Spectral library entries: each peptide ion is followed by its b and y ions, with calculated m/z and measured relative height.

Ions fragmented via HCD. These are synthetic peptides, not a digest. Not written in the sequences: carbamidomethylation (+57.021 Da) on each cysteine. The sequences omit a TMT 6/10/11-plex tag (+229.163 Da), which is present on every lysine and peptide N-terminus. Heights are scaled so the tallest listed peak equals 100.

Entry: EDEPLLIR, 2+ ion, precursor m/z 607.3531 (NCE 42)
175.119	96	y(1)
288.203	11	y(2)
359.213	18	b(1)
401.287	7	y(3)
474.240	75	b(2)
514.371	2	y(4)
603.282	100	b(3)
611.424	70	y(5)
700.335	25	b(4)
740.466	40	y(6)
813.419	63	b(5)
855.493	11	y(7)
926.503	15	b(6)

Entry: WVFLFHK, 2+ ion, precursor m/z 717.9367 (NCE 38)
376.276	91	y(1)
387.247	2	y(4)++
416.250	100	b(1)
460.781	1	y(5)++
510.316	2	y(6)++
513.335	83	y(2)
515.318	68	b(2)
660.403	54	y(3)
662.386	63	b(3)
773.487	25	y(4)
775.470	51	b(4)
920.556	31	y(5)
922.539	27	b(5)
1019.624	18	y(6)
1059.598	5	b(6)

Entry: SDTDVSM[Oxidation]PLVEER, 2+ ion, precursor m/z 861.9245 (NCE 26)
175.119	39	y(1)
304.162	57	y(2)
317.202	14	b(1)
432.229	71	b(2)
433.204	10	y(3)
532.273	7	y(4)
533.277	10	b(3)
645.357	3	y(5)
648.304	100	b(4)
742.409	25	y(6)
747.372	23	b(5)
834.404	17	b(6)
889.445	5	y(7)
976.477	12	y(8)
981.440	32	b(7)
1075.545	40	y(9)
1190.572	7	y(10)
1191.576	10	b(9)
1290.645	9	b(10)
1291.620	30	y(11)
1406.647	5	y(12)
1419.688	16	b(11)
1548.730	12	b(12)